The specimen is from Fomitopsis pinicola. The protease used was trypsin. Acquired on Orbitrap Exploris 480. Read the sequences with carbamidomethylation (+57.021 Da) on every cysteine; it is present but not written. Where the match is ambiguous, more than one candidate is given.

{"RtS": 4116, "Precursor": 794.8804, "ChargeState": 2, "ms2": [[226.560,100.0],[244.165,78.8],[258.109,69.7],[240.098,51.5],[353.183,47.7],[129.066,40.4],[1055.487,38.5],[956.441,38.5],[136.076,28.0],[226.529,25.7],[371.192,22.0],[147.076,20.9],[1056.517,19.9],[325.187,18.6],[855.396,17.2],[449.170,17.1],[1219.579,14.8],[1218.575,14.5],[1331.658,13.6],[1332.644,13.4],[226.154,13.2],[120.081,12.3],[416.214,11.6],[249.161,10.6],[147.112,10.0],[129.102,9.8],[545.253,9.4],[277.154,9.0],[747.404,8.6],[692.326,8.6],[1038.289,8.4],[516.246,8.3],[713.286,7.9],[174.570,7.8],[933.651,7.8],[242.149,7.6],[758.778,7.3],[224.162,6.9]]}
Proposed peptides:
1. EQLYVTYFEGDPK [confident, 99%]
Monoisotopic mass: 1587.7457 Da
Matched intensity: 66%
Bond coverage: 10 of 12
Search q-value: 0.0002
Protein: Alanine--tRNA ligase (ALA1, S8E422)
Residues: 135-147
Observed mass: 1587.746 Da
Order taken from the database: E1-Q2, G10-D11
Fragment matches:
imm F 120.081
y1-H2O 129.102
imm Y 136.076
y1 147.112
y2-H2O 226.154
b2-H2O 240.098
internal QL 242.149
y2 244.165
internal LY-CO 249.161
b2 258.109
internal LY 277.154
b3-H2O 353.183
b3 371.192
y4 416.214
internal FEGD 449.170
b4-H2O 516.246
y5 545.253
y6 692.326
y7 855.396
y8 956.441
y9 1055.487
y10 1218.575
y10 M+1 1219.579
y11 1331.658